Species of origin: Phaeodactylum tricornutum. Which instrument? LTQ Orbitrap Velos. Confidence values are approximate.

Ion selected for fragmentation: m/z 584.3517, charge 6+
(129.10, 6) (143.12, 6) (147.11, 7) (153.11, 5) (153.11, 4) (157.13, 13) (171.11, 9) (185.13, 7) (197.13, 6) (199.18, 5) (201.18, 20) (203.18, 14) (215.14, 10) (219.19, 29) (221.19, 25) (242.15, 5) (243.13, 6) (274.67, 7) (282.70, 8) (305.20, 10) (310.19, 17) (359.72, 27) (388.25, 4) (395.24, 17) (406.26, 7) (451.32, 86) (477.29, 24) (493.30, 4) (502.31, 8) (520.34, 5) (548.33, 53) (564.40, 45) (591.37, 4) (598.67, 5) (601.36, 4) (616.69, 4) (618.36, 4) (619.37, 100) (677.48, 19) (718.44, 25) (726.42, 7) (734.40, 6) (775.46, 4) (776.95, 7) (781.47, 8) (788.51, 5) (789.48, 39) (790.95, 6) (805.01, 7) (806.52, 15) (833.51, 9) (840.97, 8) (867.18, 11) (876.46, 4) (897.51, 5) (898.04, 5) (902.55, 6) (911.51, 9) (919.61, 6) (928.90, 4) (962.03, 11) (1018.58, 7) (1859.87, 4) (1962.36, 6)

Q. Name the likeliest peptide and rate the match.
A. [iTRAQ8plex]-TAAAVALTGVDK[iTRAQ8plex]ADEK[iTRAQ8plex]QLELLK[iTRAQ8plex]
Conf.: 99%

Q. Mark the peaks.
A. 143.12 int(AV-CO); 157.13 int(AL-CO); 171.11 int(AV); 185.13 int(AL); 197.13 int(LT-H2O); 215.14 int(LT); 242.15 int(QL); 243.13 int(LE); 282.70 y2++; 406.26 b1; 451.32 y1; 477.29 b2; 520.34 a3; 548.33 b3; 564.40 y2; 591.37 a4; 601.36 b4-H2O; 619.37 b4; 677.48 y3; 718.44 b5; 734.40 int(DK[iTRAQ8plex]AD); 781.47 y12+++; 788.51 y4-H2O; 789.48 b6; 805.01 y8++; 806.52 y4; 833.51 y14+++; 867.18 y15+++; 898.04 y10++; 902.55 b7; 919.61 y5

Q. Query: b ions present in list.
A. b1, b2, b3, b4, b5, b6 and b7.

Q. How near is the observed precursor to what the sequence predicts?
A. The m/z calculates to 584.3556, so the error is -6.7 ppm.